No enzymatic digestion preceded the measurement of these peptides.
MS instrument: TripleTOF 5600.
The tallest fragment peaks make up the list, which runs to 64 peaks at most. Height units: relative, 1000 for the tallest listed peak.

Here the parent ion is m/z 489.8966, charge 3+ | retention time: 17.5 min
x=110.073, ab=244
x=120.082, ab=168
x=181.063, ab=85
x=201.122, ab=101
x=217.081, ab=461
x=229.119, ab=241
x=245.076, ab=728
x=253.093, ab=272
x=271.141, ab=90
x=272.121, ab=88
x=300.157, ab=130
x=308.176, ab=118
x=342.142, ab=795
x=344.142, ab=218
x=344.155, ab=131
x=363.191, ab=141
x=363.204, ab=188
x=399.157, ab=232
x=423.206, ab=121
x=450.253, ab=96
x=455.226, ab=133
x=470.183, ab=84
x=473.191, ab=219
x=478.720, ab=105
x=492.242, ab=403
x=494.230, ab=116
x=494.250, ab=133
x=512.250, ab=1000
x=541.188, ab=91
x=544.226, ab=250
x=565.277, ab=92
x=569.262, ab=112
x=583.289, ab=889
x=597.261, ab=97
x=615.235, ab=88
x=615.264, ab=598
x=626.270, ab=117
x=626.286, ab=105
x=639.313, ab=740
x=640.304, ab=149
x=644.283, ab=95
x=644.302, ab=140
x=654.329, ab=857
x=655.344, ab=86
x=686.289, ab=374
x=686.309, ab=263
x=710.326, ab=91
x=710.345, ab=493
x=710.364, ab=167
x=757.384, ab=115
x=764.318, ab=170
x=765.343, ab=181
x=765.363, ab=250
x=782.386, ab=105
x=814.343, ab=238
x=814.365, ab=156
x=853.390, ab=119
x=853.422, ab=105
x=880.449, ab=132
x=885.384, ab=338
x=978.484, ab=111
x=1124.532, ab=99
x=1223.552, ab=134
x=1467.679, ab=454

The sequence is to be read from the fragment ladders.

The 3+ precursor at m/z 489.8966 corresponds to a neutral mass of 1466.668 Da.

From a start of water plus a proton (19.018), the y ions read from the C-terminal end:
y(n) 342.142: +323.124 = a mass that would fit H + W
y(n) 455.226: +113.084 = L/I
y(n) 512.250: +57.024 = G
y(n) 583.289: +71.039 = A
y(n) 654.329: +71.040 = A
y(n) 782.386: +128.057 = Q
y(n) 853.422: +71.036 = A
y(n) 1124.532: +271.110 = a mass that would fit D + R
Whole peptide (MH+) minus the last y ion: 343.14 = a gap of unknown composition

b series (read from the N-terminus; start 1.007, a proton):
b2 245.076: +244.069 = a mass that would fit D + E, or M(+15.99) + P
b3 344.142: +99.066 = V
b4 473.191: +129.049 = E
b5 544.226: +71.035 = A
b6 615.264: +71.038 = A
b7 686.309: +71.045 = A
b8 814.365: +128.056 = Q
b9 885.384: +71.019 = A

That gives [244.069]VEAAAQAAGL[323.124]; these steps do not settle the rest. L is written for L/I.

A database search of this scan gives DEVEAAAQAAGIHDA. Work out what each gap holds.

244.069 Da is DE, whose residues add up to 244.070.
323.124 Da is HDA, whose residues add up to 323.123.
Its calculated mass is 1466.664 Da, and the precursor gives 1466.668.

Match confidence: confident, 99%
Ions assigned: 110.073 = imm H, 217.081 = a2, 229.119 = internal EV, 245.076 = b2, 253.093 = internal HD, 271.141 = internal AAQ, 300.157 = internal VEA, 308.176 = internal GIH, 342.142 = y3, 344.142 = b3, 455.226 = y4, 473.191 = b4, 494.230 = y5-18, 512.250 = y5, 544.226 = b5, 565.277 = y6-18, 583.289 = y6, 597.261 = b6-18, 615.264 = b6, 654.329 = y7, 686.309 = b7, 765.343 = y8-17, 782.386 = y8, 814.365 = b8, 853.422 = y9, 885.384 = b9, 978.484 = y11-17, 1124.532 = y12, 1467.679 = precursor